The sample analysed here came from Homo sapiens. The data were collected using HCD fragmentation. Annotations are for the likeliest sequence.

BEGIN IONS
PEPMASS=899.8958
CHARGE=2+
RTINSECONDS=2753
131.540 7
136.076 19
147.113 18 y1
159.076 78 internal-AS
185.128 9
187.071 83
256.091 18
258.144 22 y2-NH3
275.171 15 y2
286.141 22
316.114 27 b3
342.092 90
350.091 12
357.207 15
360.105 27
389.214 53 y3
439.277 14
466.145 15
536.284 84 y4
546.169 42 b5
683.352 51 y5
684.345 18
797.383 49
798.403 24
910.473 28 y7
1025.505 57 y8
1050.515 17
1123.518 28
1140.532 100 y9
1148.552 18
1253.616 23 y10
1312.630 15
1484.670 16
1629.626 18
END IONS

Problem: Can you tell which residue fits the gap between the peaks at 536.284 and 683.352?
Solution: The match is phenylalanine (F): gap 147.068, residue mass 147.068.

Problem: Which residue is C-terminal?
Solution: K, that is, lysine.

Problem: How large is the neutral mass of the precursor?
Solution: By the relation M = (m/z − 1.00728) × 2, M is 1797.777 Da.

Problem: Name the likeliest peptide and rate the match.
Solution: (ac)-DASDDLDDLNFFNQK, 99%

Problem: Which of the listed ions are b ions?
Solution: b3 and b5.

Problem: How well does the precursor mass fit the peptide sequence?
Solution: The deviation from the calculated m/z of 899.8919 is +4.3 ppm.